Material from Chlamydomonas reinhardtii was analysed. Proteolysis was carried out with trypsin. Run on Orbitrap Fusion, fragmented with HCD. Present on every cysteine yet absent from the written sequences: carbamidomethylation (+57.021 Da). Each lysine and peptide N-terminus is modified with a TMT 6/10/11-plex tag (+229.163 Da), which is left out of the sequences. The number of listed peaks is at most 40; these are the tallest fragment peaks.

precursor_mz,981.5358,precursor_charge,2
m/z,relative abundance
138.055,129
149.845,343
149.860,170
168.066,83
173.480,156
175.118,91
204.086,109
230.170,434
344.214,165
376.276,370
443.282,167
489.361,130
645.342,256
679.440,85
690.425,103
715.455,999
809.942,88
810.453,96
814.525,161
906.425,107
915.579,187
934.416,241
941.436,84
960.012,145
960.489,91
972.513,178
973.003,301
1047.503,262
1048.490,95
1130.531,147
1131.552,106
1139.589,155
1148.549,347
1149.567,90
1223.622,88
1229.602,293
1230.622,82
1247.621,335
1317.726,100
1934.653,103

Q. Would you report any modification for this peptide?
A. None to report.

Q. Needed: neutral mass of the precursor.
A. In daltons, 1961.057, from (m/z − 1.00728) × 2.

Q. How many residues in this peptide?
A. The peptide has 13 residues.

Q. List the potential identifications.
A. NVSDCEITVPEIK
Confidence: 99%
Other candidates: none

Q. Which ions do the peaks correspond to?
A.
230.17	whole tag
344.21	b1
376.28	y1
443.28	b2
489.36	y2
645.34	b4
715.46	y4
814.53	y5
906.43	a6
915.58	y6
934.42	b6
1047.50	b7
1130.53	b8-H2O
1148.55	b8
1229.60	b9-H2O
1247.62	b9
1317.73	y9

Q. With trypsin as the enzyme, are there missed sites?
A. Zero missed sites.